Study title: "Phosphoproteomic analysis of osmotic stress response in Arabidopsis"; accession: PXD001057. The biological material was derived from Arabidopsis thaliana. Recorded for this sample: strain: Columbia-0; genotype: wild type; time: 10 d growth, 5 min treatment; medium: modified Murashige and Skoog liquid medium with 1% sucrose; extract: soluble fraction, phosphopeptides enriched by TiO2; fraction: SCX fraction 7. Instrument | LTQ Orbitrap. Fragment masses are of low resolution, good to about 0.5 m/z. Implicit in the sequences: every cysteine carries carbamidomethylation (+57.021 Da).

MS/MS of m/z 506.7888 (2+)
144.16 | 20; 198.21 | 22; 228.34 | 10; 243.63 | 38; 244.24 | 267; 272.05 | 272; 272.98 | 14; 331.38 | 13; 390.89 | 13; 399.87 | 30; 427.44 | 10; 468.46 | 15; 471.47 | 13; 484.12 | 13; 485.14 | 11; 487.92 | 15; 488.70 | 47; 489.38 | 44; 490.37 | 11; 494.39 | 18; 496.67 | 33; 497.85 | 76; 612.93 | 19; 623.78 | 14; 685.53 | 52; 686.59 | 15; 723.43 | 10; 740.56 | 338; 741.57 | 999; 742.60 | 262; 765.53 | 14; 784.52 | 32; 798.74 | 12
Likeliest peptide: none found
Measured neutral mass: 1011.563 Da